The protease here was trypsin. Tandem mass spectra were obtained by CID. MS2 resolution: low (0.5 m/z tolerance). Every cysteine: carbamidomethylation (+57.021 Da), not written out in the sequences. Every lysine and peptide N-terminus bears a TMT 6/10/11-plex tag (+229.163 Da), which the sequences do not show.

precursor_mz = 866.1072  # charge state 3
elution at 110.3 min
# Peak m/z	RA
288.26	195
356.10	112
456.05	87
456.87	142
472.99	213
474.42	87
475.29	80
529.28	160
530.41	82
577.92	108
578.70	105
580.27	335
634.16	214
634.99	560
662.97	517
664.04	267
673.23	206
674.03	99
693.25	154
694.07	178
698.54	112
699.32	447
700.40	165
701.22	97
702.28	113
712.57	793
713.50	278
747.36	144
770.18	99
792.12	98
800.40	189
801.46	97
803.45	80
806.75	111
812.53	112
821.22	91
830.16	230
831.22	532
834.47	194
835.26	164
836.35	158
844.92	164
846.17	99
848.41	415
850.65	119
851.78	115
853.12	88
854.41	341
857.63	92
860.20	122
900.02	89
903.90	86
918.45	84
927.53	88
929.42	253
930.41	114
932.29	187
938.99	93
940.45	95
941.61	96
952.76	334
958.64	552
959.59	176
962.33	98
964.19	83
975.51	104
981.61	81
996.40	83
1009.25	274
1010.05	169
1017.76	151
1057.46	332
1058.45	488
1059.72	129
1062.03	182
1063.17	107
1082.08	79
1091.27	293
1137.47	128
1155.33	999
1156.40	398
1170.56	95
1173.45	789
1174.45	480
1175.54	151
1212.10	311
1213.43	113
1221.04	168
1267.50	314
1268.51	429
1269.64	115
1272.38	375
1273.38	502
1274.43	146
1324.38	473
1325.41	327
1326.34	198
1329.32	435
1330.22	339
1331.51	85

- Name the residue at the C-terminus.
  It is arginine (R).

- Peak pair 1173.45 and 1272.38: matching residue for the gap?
  The gap comes to 98.93. The residue that fits is valine (V), residue mass 99.07.

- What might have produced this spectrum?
  ENPETEEDVGPIVQHIYELR
How sure: high, 99%

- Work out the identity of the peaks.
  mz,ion
288.26,y2+
580.27,y4+
662.97,y11++
693.25,y5+
699.32,b4+
700.40,b4+ isotope
712.57,y12++
770.18,y13++ or b12++
800.40,b5+
801.46,b5+ isotope
834.47,y14++
860.20,parent-H2O+++
929.42,b6+
930.41,b6+ isotope
940.45,y7-H2O+ or y16-H2O++
952.76,b15++
958.64,y7+
959.59,y7+ isotope
1009.25,b16++
1057.46,y8+
1058.45,b7+
1155.33,b18++ or b8-H2O+
1170.56,y9+
1173.45,b8+
1174.45,b8+ isotope
1212.10,b19++
1267.50,y10+
1272.38,b9+